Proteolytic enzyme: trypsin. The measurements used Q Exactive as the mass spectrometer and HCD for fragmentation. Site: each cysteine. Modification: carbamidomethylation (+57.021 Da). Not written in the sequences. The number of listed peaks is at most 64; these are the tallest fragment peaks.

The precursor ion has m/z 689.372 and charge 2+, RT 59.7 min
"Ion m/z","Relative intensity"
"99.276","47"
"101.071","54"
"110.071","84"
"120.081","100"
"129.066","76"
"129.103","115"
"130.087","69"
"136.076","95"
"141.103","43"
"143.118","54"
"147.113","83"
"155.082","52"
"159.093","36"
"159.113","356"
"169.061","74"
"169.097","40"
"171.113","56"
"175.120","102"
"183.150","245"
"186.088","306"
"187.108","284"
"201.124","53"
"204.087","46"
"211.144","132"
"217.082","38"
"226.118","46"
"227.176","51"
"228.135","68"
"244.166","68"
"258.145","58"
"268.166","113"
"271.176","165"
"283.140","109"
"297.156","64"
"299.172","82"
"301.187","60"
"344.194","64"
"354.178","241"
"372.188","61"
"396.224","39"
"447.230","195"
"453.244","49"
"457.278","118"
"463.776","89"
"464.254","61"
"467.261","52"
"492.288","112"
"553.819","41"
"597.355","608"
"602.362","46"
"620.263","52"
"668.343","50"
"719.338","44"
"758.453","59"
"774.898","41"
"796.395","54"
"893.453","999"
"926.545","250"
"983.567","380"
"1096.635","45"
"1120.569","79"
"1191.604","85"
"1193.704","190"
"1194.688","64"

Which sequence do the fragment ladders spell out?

The precursor at m/z 689.372, charge 2+, has a neutral mass of 1376.729 Da.

y ladder, starting at 19.018 for water plus a proton, read from the C-terminus:
y1 147.113: +128.095 = K
y2 244.166: +97.053 = P
y3 301.187: +57.021 = G
y4 464.254: +163.067 = Y
y6 668.343: +204.089 = possibly F + G (order not shown)
y? 796.395: +128.052 = possibly Q, or A + G (order not shown)
y? 893.453: +97.058 = P
y? 1120.569: +227.116 = possibly L/I + N, or Q + V (order not shown)
From: last y ion; to: whole peptide (MH+); difference: 257.17 = possibly R + T (order not shown)

Here is the b series, read from the N-terminus and starting from a proton (1.007):
b2 187.108: +186.101 = possibly S + V (order not shown)
b3 258.145: +71.037 = A
b? 372.188: +114.043 = a mass that would fit N, or G + G

The complement of y 893.453 lies 113.10 from b 372.188: L/I

Result: <gap 186.101>A<gap 114.043>LP<gap 128.052><gap 204.089>YGPK, incomplete where a mass is shown. I and L are not distinguished.

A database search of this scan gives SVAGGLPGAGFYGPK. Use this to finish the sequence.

SV weighs 186.100, for the gap of 186.101.
GG weighs 114.043, for the gap of 114.043.
GA weighs 128.059, for the gap of 128.052.
GF weighs 204.090, for the gap of 204.089.
Peptide mass: 1376.709 Da (calculated).

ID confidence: strong, 90%
Annotation:
y1: 147.113
y2: 244.166
y3: 301.187
y4: 464.254
y6: 668.343
y8: 796.395
y9: 893.453
y9²⁺: 447.230
y12: 1120.569
b2: 187.108
b3: 258.145
b5: 372.188
y1-H2O: 129.103
y1-NH3: 130.087
b2-H2O: 169.097
b4-H2O: 297.156
b5-H2O: 354.178
b6-H2O: 467.261
a2: 159.113
a5: 344.194
int. AG-CO: 101.071
int. AG: 129.066
int. VA-CO: 143.118
int. PG: 155.082
int. VA: 171.113
int. LP-CO: 183.150
int. AGG: 186.088
int. LP: 211.144
int. PGA: 226.118
int. VAG: 228.135
int. GLP: 268.166
int. PGAG: 283.140
int. AGGL: 299.172
immonium F: 120.081
immonium Y: 136.076